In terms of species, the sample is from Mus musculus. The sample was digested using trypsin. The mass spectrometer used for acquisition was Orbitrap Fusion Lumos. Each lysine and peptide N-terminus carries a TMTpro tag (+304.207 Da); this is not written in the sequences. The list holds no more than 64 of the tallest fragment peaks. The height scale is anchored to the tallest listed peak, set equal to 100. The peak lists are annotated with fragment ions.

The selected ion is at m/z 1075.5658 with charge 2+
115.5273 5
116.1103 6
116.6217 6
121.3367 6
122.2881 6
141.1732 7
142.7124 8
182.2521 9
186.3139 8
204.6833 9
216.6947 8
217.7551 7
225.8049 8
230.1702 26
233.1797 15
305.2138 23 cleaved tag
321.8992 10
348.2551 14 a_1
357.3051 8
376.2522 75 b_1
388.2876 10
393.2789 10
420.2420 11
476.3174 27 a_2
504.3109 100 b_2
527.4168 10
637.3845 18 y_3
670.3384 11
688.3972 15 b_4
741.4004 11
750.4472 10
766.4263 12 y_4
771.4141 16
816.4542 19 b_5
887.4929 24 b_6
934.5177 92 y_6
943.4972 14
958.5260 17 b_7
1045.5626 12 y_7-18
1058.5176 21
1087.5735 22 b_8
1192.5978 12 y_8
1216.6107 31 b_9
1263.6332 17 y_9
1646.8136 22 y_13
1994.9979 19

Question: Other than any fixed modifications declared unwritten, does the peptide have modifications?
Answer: No, nothing to report.

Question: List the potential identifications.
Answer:
- AQPSQAAEEPAEKAD (99%)

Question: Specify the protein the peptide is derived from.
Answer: Proteasome subunit alpha type-1 (Psma1, Q9R1P4), residues 244 to 258.